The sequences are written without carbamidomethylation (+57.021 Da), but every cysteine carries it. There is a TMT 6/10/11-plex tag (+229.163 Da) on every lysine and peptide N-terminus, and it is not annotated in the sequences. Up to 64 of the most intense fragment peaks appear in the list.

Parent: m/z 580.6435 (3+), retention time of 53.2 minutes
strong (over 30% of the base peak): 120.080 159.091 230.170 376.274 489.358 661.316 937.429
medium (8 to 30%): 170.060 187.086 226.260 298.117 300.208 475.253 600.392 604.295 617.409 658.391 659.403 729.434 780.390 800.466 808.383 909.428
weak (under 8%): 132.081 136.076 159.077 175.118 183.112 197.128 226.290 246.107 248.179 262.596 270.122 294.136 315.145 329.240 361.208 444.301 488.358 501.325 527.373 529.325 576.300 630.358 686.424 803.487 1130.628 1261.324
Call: MNEGFEWQLK
Chance of being right: 99%
PTMs: only the fixed ones | Elemental formula: C74[13C]8H124N16[15N]2O21S | Calculated mass: 1738.9118 Da | Error: -1.8 ppm | Explained intensity: 68% | Backbone bonds with an ion: 8 of 9 | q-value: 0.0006 | Protein match: Dual specificity protein phosphatase 12 (DUSP12, Q9UNI6) | Taxon: Homo sapiens | Neutral mass: 1738.909 Da
Explained peaks: {"376.274": "y1", "489.358": "y2", "803.487": "y4", "361.208": "b1", "475.253": "b2", "604.295": "b3", "661.316": "b4", "808.383": "b5", "937.429": "b6", "600.392": "y3-NH3", "576.300": "a3", "780.390": "a5", "909.428": "a6", "315.145": "internal WQ", "120.080": "immonium F", "159.091": "immonium W", "230.170": "tag ion"}

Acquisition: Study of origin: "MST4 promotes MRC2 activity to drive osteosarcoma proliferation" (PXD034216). The biological material was derived from Homo sapiens. The sample: strain: SaOS-2; material: osteosarcoma cells; tmt mix: MST4 overexpression and empty vector control, three replicates each. Protein digestion was performed with trypsin. Recorded with HCD fragmentation (instrument: Orbitrap Fusion).